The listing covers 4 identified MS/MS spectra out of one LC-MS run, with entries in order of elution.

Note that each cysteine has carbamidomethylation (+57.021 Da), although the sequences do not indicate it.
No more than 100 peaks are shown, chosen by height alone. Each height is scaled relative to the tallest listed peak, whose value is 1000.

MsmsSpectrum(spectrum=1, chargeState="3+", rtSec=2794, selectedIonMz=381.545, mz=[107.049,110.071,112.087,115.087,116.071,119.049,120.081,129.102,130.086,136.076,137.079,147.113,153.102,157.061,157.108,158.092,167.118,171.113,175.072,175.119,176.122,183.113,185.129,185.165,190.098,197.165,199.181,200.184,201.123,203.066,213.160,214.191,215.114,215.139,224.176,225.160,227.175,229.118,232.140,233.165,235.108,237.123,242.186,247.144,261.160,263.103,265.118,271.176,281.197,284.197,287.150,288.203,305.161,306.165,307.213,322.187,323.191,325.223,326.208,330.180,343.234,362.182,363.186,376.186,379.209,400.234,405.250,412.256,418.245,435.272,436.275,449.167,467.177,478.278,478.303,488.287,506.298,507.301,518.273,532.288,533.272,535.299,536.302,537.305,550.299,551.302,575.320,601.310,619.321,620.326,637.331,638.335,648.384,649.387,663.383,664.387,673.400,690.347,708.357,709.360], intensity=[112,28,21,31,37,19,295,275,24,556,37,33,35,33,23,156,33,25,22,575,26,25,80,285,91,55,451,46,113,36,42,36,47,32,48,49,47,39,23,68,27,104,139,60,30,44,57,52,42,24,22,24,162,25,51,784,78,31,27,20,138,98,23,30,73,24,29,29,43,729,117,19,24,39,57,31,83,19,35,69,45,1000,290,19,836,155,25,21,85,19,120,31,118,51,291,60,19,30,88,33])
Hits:
1. KLTYSDLFR - high
Explained intensity: 59%
Ions assigned:
Imm-R-NH3	112.09
Imm-F	120.08
Imm-Y	136.08
Imm-Y 13C	137.08
y1-H2O	157.11
y1-NH3	158.09
internal-SD-CO	175.07
y1	175.12
y1 13C	176.12
internal-DL-CO	201.12
internal-SD	203.07
a2	214.19
internal-LT	215.14
b2-H2O	224.18
b2-NH3	225.16
internal-DL	229.12
internal-LF-CO	233.17
internal-TY-CO	237.12
b2	242.19
internal-LF	261.16
internal-TY	265.12
y2-NH3	305.16
y2-NH3 13C	306.17
y2	322.19
y2 13C	323.19
b3-H2O	325.22
b3-NH3	326.21
b3	343.23
internal-DLF	376.19
y3-NH3	418.25
y3	435.27
y3 13C	436.28
internal-TYSD	467.18
a4	478.30
b4-H2O	488.29
b4	506.30
b4 13C	507.30
y4-H2O	532.29
y4-NH3	533.27
y4	550.30
y4 13C	551.30
b5-H2O	575.32
y5-H2O	619.32
y5-H2O 13C	620.33
y5	637.33
y5 13C	638.34
b6-H2O	690.35
b6	708.36
b6 13C	709.36
Further peaks fit a co-eluting peptide: LIGVFGR, 2+, precursor 381.24. Ions: b2 227.18, y2 232.14, b3 284.20, y3 379.21, y4 478.28, y5 535.30, y6 648.38

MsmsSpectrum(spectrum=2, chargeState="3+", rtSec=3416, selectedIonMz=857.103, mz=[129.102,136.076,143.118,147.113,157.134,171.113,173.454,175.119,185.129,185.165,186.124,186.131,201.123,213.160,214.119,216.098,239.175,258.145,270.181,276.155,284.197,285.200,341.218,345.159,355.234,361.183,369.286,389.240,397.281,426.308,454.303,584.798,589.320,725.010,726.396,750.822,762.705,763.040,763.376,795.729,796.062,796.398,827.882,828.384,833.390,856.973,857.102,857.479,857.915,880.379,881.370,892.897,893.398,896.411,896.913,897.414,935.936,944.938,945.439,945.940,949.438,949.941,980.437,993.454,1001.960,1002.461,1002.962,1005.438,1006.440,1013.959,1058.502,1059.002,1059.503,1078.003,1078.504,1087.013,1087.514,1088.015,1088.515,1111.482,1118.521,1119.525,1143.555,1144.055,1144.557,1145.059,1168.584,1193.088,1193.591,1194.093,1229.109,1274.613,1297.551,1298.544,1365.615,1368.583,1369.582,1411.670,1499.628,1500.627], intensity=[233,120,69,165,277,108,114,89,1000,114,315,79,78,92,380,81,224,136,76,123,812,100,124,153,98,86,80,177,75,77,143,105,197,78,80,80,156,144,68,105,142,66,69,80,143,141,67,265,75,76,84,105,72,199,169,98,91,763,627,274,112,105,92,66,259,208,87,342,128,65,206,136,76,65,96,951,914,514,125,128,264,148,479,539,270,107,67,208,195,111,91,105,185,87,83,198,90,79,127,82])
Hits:
1. IAVLGLNPHAGDHGVIGDEDAEIEK - high
Explained intensity: 77%
Ions assigned:
y1-H2O	129.10
internal-AV-CO	143.12
y1	147.11
a2	157.13
internal-AV	171.11
b2	185.13
internal-VL-CO	185.17
b2 13C	186.13
internal-VL	213.16
y2-H2O	258.15
internal-VLG	270.18
y2	276.16
b3	284.20
b3 13C	285.20
internal-AVLG	341.22
a4	369.29
y3	389.24
b4	397.28
a5	426.31
b5	454.30
y5	589.32
b15^2	726.40
y22^3	762.71
y22^3 13C	763.04
y22^3 13C2	763.38
y23^3	795.73
y23^3 13C	796.06
y23^3 13C2	796.40
y16^2	827.88
y16^2 13C	828.38
y7	833.39
p^3	857.10
y17^2	896.41
y17^2 13C	896.91
y17^2 13C2	897.41
y18-H2O^2	935.94
y18^2	944.94
y18^2 13C	945.44
y18^2 13C2	945.94
y19-NH3^2	993.45
y19^2	1001.96
y19^2 13C	1002.46
y19^2 13C2	1002.96
y9	1005.44
y9 13C	1006.44
y20^2	1058.50
y20^2 13C	1059.00
y20^2 13C2	1059.50
y21-H2O^2	1078.00
y21-NH3^2	1078.50
y21^2	1087.01
y21^2 13C	1087.51
y21^2 13C2	1088.02
y21^2 13C3	1088.52
y10	1118.52
y10 13C	1119.53
y22^2	1143.56
y22^2 13C	1144.06
y22^2 13C2	1144.56
y22^2 13C3	1145.06
y23^2	1193.09
y23^2 13C	1193.59
y23^2 13C2	1194.09
y12	1274.61
y13	1411.67

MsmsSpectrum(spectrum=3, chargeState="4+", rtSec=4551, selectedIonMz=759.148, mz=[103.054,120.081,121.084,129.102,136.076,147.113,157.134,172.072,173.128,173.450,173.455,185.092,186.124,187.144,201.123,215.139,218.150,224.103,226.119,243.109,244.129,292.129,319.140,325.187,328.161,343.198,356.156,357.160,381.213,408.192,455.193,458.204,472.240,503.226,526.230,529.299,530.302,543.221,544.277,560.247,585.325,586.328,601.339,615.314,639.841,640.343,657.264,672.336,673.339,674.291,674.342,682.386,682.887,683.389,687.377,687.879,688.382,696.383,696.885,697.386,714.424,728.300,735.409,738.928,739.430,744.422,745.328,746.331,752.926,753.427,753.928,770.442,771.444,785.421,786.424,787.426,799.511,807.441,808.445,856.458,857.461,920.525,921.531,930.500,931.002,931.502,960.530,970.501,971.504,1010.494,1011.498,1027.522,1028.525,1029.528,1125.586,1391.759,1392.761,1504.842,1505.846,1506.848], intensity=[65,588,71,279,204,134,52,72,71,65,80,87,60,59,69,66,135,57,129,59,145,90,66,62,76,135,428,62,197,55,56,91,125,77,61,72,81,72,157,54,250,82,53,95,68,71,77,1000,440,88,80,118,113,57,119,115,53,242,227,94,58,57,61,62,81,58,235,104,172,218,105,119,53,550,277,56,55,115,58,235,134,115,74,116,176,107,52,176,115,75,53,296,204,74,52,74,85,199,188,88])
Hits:
1. DKVELGKPFYTIIPSGNFGNALGAYYAK - high
Explained intensity: 80%
Ions assigned:
Imm-F	120.08
Imm-F 13C	121.08
y1-H2O	129.10
Imm-Y	136.08
y1	147.11
internal-GN	172.07
internal-PS	185.09
internal-GK	186.12
internal-TI-CO	187.14
y2-NH3	201.12
internal-TI	215.14
y2	218.15
b2-H2O	226.12
internal-GNA	243.11
b2	244.13
internal-GAY	292.13
internal-GNF	319.14
b3-H2O	325.19
y6-NH3^2	328.16
b3	343.20
internal-PSGN	356.16
internal-PSGN 13C	357.16
y3	381.21
internal-PFY	408.19
internal-GAYY	455.19
b4	472.24
internal-PSGNF	503.23
y4	544.28
internal-PSGNFG	560.25
b5	585.33
b5 13C	586.33
y5	615.31
b11^2	639.84
b11^2 13C	640.34
y6	672.34
y6 13C	673.34
y6 13C2	674.34
b12-H2O^2	687.38
b12-H2O^2 13C	687.88
b12-H2O^2 13C2	688.38
b12^2	696.38
b12^2 13C	696.89
b12^2 13C2	697.39
internal-PFYTII	735.41
b13^2	752.93
b13^2 13C	753.43
b13^2 13C2	753.93
b7	770.44
b7 13C	771.44
y7	785.42
y7 13C	786.42
y7 13C2	787.43
y8	856.46
y8 13C	857.46
b17^2	930.50
b17^2 13C	931.00
b17^2 13C2	931.50
y9	970.50
y9 13C	971.50
y10	1027.52
y10 13C	1028.53
y10 13C2	1029.53
b12	1391.76
b12 13C	1392.76
b13	1504.84
b13 13C	1505.85
b13 13C2	1506.85

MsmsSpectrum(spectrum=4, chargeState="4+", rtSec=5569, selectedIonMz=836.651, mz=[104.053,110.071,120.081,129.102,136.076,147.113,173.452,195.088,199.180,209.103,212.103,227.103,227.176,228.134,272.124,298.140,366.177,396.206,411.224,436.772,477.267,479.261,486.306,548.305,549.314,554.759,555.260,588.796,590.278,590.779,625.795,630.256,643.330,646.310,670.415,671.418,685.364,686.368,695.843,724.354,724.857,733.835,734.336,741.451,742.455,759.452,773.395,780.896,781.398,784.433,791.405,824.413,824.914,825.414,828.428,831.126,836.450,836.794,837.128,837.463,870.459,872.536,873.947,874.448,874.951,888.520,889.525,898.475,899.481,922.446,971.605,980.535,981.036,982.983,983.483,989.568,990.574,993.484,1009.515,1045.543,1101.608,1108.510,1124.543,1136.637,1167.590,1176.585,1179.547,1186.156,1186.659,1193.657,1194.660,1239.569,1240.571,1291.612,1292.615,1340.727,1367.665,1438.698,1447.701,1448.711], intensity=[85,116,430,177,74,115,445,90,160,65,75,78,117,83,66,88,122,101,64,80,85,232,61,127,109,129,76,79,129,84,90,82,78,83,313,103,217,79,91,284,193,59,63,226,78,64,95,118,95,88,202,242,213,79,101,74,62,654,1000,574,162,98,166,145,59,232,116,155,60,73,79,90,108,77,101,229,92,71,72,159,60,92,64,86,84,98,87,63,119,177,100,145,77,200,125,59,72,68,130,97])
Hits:
1. IHDIPNTMADAAESMVSLGVDMFNVHASSGVK - high
Explained intensity: 48%
Ions assigned:
Imm-M	104.05
Imm-H	110.07
Imm-F	120.08
y1-H2O	129.10
y1	147.11
internal-HA	209.10
internal-PN	212.10
internal-AAE	272.12
b3	366.18
b7^2	396.21
y5	477.27
b4	479.26
y6	548.31
b10^2	554.76
b10^2 13C	555.26
y11^2	588.80
b11^2	590.28
b11^2 13C	590.78
b12^2	625.80
internal-PNTMAD	630.26
y12^2	646.31
y7	685.36
y7 13C	686.37
y13^2	695.84
y14^2	724.35
y14^2 13C	724.86
b14^2	733.84
b14^2 13C	734.34
b7-H2O	773.40
y15^2	780.90
y15^2 13C	781.40
y8	784.43
b7	791.41
y16^2	824.41
y16^2 13C	824.91
y16^2 13C2	825.41
y17^2	873.95
y17^2 13C	874.45
y17^2 13C2	874.95
y9	898.48
y9 13C	899.48
b8	922.45
y19^2	982.98
y19^2 13C	983.48
b9	993.48
y10	1045.54
b10	1108.51
y11	1176.59
b11	1179.55
y12	1291.61
y12 13C	1292.62
y14	1447.70
y14 13C	1448.71
Further peaks fit a co-eluting peptide: IITEGEINPEAFGFTFAPLEAIK, 3+, precursor 836.44. Ions: b2 227.18, b6 643.33, y6 670.42, y7 741.45, b8 870.46, y8 888.52, y9 989.57, y10 1136.64, b11 1167.59, y11 1193.66, y12 1340.73

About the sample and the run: Species listed for the study: Sulfurospirillum multivorans and Sulfurospirillum cavolei NBRC 109482. Cells lysed by bead mill; crude extract run briefly into SDS gel, band excised, reduced, alkylated, trypsin digested, ZipTip desalted; nano-LC C18 90 min gradient, Orbitrap Fusion DDA with HCD. The sample: material: cells; extract: crude extract, short SDS gel cleanup. Proteolysis: trypsin. The spectra come from Orbitrap Fusion, and fragmentation was by HCD.